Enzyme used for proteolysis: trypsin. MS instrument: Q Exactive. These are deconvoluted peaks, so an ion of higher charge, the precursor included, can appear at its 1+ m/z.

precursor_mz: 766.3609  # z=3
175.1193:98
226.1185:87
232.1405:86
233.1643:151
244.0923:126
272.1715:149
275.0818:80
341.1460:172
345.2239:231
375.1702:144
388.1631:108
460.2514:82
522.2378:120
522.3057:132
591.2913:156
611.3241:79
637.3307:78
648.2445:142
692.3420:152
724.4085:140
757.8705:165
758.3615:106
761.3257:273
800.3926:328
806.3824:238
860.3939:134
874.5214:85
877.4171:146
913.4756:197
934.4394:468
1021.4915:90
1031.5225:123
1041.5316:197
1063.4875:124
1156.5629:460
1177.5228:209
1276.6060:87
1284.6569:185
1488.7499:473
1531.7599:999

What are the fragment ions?
175.1193 -> y1, 232.1405 -> y2, 345.2239 -> y3, 460.2514 -> y4, 591.2913 -> y5, 692.3420 -> y6, 806.3824 -> y7, 877.4171 -> y8, 934.4394 -> y9, 1063.4875 -> y10, 1177.5228 -> y11, 1276.6060 -> y12, 761.3257 -> b6, 1021.4915 -> b8, 860.3939 -> y8-NH3, 233.1643 -> a2, 341.1460 -> PQD internal, 648.2445 -> PQDC[+57.0215]F internal

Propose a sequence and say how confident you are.
FLPQDC[+57.0215]FIVNEGANTMDIGR, 99%

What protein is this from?
2-hydroxyacyl-CoA lyase 1 (NEMVEDRAFT_v1g170004, A7SFE8), residues 384 to 403.

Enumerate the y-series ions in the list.
y1, y2, y3, y4, y5, y6, y7, y8, y9, y10, y11 and y12.

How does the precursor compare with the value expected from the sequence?
The mass error is -0.3 ppm, as the calculated m/z is 766.3612.